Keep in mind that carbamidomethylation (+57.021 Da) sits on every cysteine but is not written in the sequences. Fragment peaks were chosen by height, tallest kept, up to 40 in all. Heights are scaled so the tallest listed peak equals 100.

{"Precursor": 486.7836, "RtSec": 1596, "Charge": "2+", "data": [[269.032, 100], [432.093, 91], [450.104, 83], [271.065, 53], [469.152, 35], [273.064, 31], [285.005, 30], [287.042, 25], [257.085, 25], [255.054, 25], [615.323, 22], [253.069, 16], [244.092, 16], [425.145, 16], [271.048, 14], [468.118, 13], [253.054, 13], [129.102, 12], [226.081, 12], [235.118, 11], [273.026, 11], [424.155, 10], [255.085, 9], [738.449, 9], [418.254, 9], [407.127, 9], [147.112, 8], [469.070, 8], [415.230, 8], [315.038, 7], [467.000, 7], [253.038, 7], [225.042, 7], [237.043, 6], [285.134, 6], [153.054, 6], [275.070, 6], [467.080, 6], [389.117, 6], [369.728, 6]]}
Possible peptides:
  HPPLLPNGK - 90%
Mods: none; Formula: C45H73N13O11; Calculated monoisotopic mass: 971.5553 Da; Mass error: -2.7 ppm; Share of listed intensity explained: 8%; Bonds covered: 4 of 8; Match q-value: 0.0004; From protein: 5-azacytidine-induced protein 2 (AZI2, Q9H6S1); Position in protein: 285-293; Taxon: Homo sapiens; Measured neutral mass: 971.553 Da; Order not fixed by the main ion series: P3-L5, P6-G8
Assigned peaks: 129.102 = y1-H2O, 147.112 = y1, 235.118 = b2, 369.728 = y7++, 415.230 = y4, 418.254 = y8++, 738.449 = y7

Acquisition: Taxon: Homo sapiens. Sample details: strain: hTERT ipn02.3 2lambda Schwann cell line; material: cultured Schwann cells; genotype: NF2 knockout; clone: NF2 knockout clone 3; medium: DMEM with 10% fetal bovine serum; extract: multiplexed kinase inhibitor bead (MIB) enrichment. The sample was digested using trypsin. Mass spectrometer: Q Exactive HF. Fragmentation method: HCD.